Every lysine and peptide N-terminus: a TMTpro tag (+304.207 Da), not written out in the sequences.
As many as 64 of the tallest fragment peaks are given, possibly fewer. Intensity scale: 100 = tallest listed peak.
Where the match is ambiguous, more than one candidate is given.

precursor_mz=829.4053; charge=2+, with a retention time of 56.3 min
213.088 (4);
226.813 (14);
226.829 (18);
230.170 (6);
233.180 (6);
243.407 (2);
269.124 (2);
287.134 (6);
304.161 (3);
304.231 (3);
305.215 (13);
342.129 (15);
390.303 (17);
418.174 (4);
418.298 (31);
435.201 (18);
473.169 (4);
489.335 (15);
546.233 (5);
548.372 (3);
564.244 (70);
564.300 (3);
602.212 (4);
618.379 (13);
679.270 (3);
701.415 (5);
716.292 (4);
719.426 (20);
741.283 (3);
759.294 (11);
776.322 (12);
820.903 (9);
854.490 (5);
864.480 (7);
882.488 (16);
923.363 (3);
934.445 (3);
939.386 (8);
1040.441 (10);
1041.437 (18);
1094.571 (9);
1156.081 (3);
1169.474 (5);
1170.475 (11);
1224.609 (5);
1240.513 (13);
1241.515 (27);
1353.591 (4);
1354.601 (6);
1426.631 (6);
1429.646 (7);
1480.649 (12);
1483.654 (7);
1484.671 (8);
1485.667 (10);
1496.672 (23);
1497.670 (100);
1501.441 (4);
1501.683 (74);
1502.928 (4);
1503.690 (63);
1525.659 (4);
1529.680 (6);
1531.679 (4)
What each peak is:
y2-NH3	287.134
y2	304.161
whole tag	305.215
int. PDE	342.129
a1	390.303
y3-NH3	418.174
b1	418.298
y3	435.201
int. PDEM	473.169
b2	489.335
y4-H2O	546.233
y4	564.244
int. PDEME	602.212
b3	618.379
y5	679.270
b4-H2O	701.415
b4	719.426
y6-NH3	759.294
y6	776.322
a5	854.490
b5-H2O	864.480
b5	882.488
y7	939.386
y8	1040.441
b7	1094.571
y9	1169.474
y10	1240.513
Proposed peptide: LAETYPDEMER
Confidence in the match: 99%
Other possibilities: nothing close
Mods: only the fixed ones
Formula: C65[13C]7H113N15[15N]2O25S
Monoisotopic mass: 1656.7990 Da
Precursor error: -1.8 ppm
Bonds covered: 9 of 10
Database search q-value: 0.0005
From protein: N-acetyltransferase domain-containing protein (Bd0206, Q6MR88)
Neutral mass: 1656.796 Da
Order taken from the database: E10-R11

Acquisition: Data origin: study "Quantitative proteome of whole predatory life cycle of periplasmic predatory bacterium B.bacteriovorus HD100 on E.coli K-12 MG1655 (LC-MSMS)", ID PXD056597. The sample was sourced from Bdellovibrio bacteriovorus HD100. Conditions of this sample: strain: HD100 and K-12 MG1655; material: cell pellet; genotype: wild type; medium: Ca/HEPES buffer. Digestion protease: trypsin. The instrument used was Orbitrap Fusion Lumos.